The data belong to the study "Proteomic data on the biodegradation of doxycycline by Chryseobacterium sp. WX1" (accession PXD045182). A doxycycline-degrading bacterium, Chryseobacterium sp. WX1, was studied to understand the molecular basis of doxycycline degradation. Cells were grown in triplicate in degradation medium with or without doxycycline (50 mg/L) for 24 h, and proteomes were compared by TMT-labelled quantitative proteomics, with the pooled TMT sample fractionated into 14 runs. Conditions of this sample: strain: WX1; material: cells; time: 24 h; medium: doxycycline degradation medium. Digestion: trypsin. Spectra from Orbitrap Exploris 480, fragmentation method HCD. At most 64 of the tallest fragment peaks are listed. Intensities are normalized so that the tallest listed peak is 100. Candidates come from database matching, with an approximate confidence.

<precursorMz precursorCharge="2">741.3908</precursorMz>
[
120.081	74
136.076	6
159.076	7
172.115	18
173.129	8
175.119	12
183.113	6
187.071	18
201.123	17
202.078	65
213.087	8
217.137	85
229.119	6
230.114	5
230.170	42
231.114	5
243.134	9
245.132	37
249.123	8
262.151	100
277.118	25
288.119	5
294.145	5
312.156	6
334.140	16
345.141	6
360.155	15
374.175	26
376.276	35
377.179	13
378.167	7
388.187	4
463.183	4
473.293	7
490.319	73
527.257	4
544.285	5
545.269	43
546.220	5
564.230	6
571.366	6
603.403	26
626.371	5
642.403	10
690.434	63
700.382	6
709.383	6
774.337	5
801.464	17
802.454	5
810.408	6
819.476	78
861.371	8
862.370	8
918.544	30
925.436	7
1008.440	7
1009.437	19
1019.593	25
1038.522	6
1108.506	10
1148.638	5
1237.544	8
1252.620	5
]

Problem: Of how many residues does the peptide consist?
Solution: 11 residues.

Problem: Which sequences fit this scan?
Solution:
1. GEFETVESINK[+229.1629] - 99%

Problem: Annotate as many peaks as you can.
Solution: 120.081 -> F immonium | 159.076 -> a2+ | 173.129 -> TV-CO internal | 183.113 -> TV-H2O internal | 187.071 -> b2+ | 201.123 -> TV internal | 229.119 -> VE internal | 230.170 -> cleaved tag | 249.123 -> EF-CO internal | 277.118 -> EF internal | 334.140 -> b3+ | 360.155 -> FET-H2O internal | 376.276 -> y1+ | 378.167 -> FET internal | 463.183 -> b4+ | 473.293 -> y2-NH3+ | 490.319 -> y2+ | 546.220 -> b5-H2O+ | 564.230 -> b5+ | 603.403 -> y3+ | 690.434 -> y4+ | 774.337 -> b7-H2O+ | 801.464 -> y5-H2O+ | 802.454 -> y5-NH3+ | 819.476 -> y5+ | 918.544 -> y6+ | 1019.593 -> y7+ | 1148.638 -> y8+

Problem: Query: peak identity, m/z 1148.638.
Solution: m/z 1148.638, ion y8+, the last 8 residues (ETVESINK), charge 1+.

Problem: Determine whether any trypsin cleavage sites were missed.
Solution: Zero.

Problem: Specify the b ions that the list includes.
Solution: b2, b3, b4 and b5.

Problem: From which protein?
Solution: Insulinase family protein (EU348_15440, A0A411DQ42, Chryseobacterium indologenes), residues 189 to 199 (other genes whose proteins hold it: 2).